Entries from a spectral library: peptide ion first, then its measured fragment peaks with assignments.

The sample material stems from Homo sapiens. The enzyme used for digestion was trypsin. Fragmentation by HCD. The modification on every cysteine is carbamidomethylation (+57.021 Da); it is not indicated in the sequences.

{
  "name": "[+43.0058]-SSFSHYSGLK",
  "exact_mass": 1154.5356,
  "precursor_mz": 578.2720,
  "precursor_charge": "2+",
  "mass": [244.165,120.081,791.401,147.112,542.328,129.102,919.468,567.311,130.086,704.372,705.384,404.249,556.771,131.081,938.468,159.076,513.254,200.066,136.075,1007.499,357.249,207.112,469.738,396.204,274.121,1006.496,260.195,352.688,226.154,318.181,225.097,547.763,235.107,317.217,302.116,645.298,569.765,1025.500,301.128,388.159,437.185,687.369,185.164,966.430,773.386,879.333,304.128,896.352,159.093,659.277,835.343,187.090,175.071,504.250,284.105,853.342,319.139,558.264,210.087,378.147,175.118,249.159,349.149,752.295,147.076,530.261,157.061,347.133,839.327,764.360,129.066,365.143,878.329,228.134,260.068,778.438,186.087,131.045,218.076,518.230,485.307,676.308,189.032,299.171,251.149,495.249,549.302,438.181,393.212,631.287,345.158,571.220,173.128,171.112,851.407,538.761,215.083,718.326,277.155,460.734],
  "rel_int": [100,76,70,62,61,57,54,47,45,36,35,33,33,30,26,26,25,23,23,22,21,19,18,17,17,17,16,15,15,14,14,13,13,12,11,11,10,10,9,9,9,9,8,8,8,8,8,7,7,7,7,7,7,7,7,7,7,7,6,6,6,6,6,6,6,6,6,6,6,6,6,6,5,4,4,4,4,4,4,4,4,3,3,3,3,3,3,3,3,3,3,3,3,3,3,3,3,3,3,3],
  "ion": ["","Imm-F","y7","y1","","y1-H2O","","y5","y1-NH3","y6","","y4","","","y8","","y9++","b2-H2O","Imm-Y","y9-H2O","","int(SF-CO)","y8++","y7++","","","y2","y6++","","","int(SH)","","int(SF)","y3","","","prec-NH3++","y9","int(HY)","int(SHY)","","","","","y7-H2O","","","b8","","","","","","y9-H2O++","","","","","","","","","","b6","","","","b3-H2O","b7","","","b3","","","","","","b1","b2","","","","","","","","y5-H2O","","","","","b5-H2O","","int(GL)","","","","","","y8-H2O++"]
}
Confidence: 0.99

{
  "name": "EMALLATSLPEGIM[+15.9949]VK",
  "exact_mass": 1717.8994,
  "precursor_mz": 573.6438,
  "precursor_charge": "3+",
  "mass": [789.421,395.213,725.422,202.108,563.324,427.202,692.366,540.283,514.235,393.219,399.208,363.214,199.109,332.128,558.301,120.081,544.245,629.338,227.103,355.197,173.130,611.330,185.129,643.315,314.119,499.322,167.082,391.201,397.211,201.124,674.352,229.120,817.424,627.324,799.403,157.134,417.217,224.104,129.103,369.214,298.212,263.141,261.092,243.082,848.491,773.422,480.252,720.338,147.113,693.360,233.096,468.286,400.206,136.076,1538.104,628.367,175.120,294.952,944.531,597.269,284.125,185.093,670.374,1412.206,1270.578,1096.070,440.282,445.211,316.171,335.760,155.118,215.138,254.151,199.180,197.128,318.147,169.135,110.072,145.049,143.118,153.065,207.114,130.087],
  "rel_int": [100,72,45,39,26,20,18,16,12,12,11,11,11,10,9,9,8,8,8,8,8,8,8,8,7,7,5,5,5,4,4,4,4,4,4,4,4,4,4,4,4,4,3,3,3,3,3,3,3,3,3,3,3,3,3,3,3,3,3,3,3,3,3,3,2,2,2,2,2,2,2,2,2,2,2,2,2,2,2,2,2,2,1],
  "ion": ["y7","y7++","y7-CH4SO","","y5","b4-H2O","y6","b5-H2O","","y3","","y7-CH4SO++","int(PE-CO)","b3","b5","","int(PEGIM[+15.9949])","b6","int(PE)","","int(SL-CO)","b6-H2O","int(AL)","int(PEGIM[+15.9949]V)","b3-H2O","y5-CH4SO","","","int(LPEG)","int(SL)","y6-H2O","","b8","","b8-H2O","int(AL-CO)","a4","","y1-H2O","","int(ALL)","","b2","b2-H2O","","","","","y1","","a2","","","","","y6-CH4SO","","","","","int(PEG)","","","","","","","b4","int(MAL)","","","","","","","int(GIM[+15.9949])","","","","","","","y1-NH3"]
}
Confidence: 0.99

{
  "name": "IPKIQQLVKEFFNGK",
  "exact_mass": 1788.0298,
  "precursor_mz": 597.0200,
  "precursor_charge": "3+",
  "mass": [559.323,129.103,838.981,725.905,838.481,789.954,221.129,120.081,741.354,356.146,798.921,249.123,226.155,869.454,147.113,675.300,553.650,720.378,866.419,526.972,719.879,830.475,136.076,159.077,689.027,604.827,719.352,183.150,275.207,968.530,227.103,612.317,1095.582,654.863,755.409,215.140,654.360,548.290,284.010,130.087,169.098,558.328,755.898,320.160,781.432,201.122,660.861,807.516,829.963,465.245,855.464,204.136,497.002,627.308,669.362,211.144,199.108,454.974,1209.651,318.177,553.323,159.092,199.180,547.644,734.881,339.238,429.708,230.150,357.068,704.411,435.732,435.226,175.120,483.285,242.150,110.072,187.144,177.102,313.025,203.123,233.167,171.113,358.155,129.112,213.993,141.103,286.017,173.128,231.117,243.136,120.762,151.221],
  "rel_int": [100,33,29,27,22,22,18,18,12,12,11,11,9,9,9,9,9,8,8,7,7,6,6,6,6,6,4,4,4,4,4,3,3,3,3,3,3,3,3,3,3,3,3,3,3,3,3,2,2,2,2,2,2,2,2,2,2,2,2,2,2,2,2,2,2,2,2,2,2,2,2,2,2,2,2,2,2,2,2,2,2,2,2,2,1,1,1,1,1,1,1,1],
  "ion": ["y14+++","y1-H2O","y14++ M+1","y12++","y14++","y13++","","Imm-F","y6","","","","","y7","y1","","","","","y13+++","","","","","","","","a2","","y8","","y5","","","","","","","","y1-NH3","","","","","y13-NH3++","","y11-NH3++","","y14-NH3++","y4","","y2","","","y11++","b2","","","y10","y3","","","","","","b3","","","","","","y7++","","","","","","","","","","","","","","","","","","","",""]
}
Confidence: 0.99